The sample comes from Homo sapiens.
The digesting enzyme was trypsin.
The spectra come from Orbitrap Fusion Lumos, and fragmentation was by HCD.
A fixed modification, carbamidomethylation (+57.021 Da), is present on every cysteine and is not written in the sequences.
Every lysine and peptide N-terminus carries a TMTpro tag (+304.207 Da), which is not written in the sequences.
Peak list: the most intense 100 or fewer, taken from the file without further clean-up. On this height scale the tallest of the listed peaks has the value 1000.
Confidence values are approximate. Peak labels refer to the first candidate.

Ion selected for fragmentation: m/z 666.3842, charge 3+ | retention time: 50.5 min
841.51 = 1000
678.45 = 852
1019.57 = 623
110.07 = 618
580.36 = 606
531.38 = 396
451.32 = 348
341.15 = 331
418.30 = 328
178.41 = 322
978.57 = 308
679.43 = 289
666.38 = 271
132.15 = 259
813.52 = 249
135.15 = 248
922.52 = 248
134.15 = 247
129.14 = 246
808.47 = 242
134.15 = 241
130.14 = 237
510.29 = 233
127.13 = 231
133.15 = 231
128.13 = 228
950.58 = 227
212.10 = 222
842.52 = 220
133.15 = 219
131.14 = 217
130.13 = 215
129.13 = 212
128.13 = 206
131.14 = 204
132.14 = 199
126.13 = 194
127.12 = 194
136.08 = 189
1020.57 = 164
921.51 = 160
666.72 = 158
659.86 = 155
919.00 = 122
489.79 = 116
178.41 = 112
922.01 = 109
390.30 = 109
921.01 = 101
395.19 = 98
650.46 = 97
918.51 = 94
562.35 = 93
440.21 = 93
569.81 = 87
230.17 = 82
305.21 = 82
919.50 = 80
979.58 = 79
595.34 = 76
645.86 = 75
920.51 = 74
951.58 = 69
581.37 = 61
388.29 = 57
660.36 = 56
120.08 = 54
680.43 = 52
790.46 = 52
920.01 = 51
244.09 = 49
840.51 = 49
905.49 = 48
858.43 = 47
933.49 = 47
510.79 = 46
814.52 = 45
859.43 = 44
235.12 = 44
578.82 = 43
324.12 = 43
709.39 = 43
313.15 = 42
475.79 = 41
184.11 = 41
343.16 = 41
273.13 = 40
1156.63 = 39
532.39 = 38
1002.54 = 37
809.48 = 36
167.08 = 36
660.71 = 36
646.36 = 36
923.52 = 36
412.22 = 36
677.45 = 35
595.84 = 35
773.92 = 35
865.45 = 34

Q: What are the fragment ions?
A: 451.32: y1, 580.36: y2, 679.43: y3, 808.47: y4, 922.52: y5, 1019.57: y6, 510.29: y6(2+), 1156.63: y7, 578.82: y7(2+), 418.30: b1, 531.38: b2, 678.45: b3, 841.51: b4, 978.57: b5, 489.79: b5(2+), 595.34: b7(2+), 659.86: b8(2+), 709.39: b9(2+), 773.92: b10(2+), 562.35: y2-18, 790.46: y4-18, 905.49: y5-17, 1002.54: y6-17, 569.81: y7-18(2+), 390.30: a1, 650.46: a3, 813.52: a4, 950.58: a5, 660.71: parent-17(3+), 666.38: parent(3+), 184.11: internal PN-28, 212.10: internal PN, 235.12: internal HP, 244.09: internal NE, 341.15: internal PNE, 343.16: internal NEV, 440.21: internal PNEV, 110.07: imm H, 120.08: imm F, 136.08: imm Y, 305.21: tag ion, 126.13: tag reporter, 127.12: tag reporter, 127.13: tag reporter, 128.13: tag reporter, 128.13: tag reporter, 129.13: tag reporter, 129.14: tag reporter, 130.13: tag reporter, 130.14: tag reporter, 131.14: tag reporter, 131.14: tag reporter, 132.14: tag reporter, 132.15: tag reporter, 133.15: tag reporter, 133.15: tag reporter, 134.15: tag reporter, 134.15: tag reporter, 135.15: tag reporter, 510.79: y6(2+)+i, 532.39: b2+i, 581.37: y2+i, 595.84: b7(2+)+i, 660.36: b8(2+)+i, 666.72: parent(3+)+i, 680.43: y3+i, 809.48: y4+i, 814.52: a4+i, 842.52: b4+i, 923.52: y5+i, 951.58: a5+i, 979.58: b5+i, 1020.57: y6+i

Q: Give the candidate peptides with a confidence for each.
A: ILFYHPNEVEK (confident)

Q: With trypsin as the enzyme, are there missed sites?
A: Count: 0.

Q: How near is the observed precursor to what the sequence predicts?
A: m/z calculated: 666.3832. Resulting error: +1.4 ppm.

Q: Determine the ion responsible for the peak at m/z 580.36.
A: Identity of m/z 580.36: y2 - the last 2 residues (EK), charge 1+.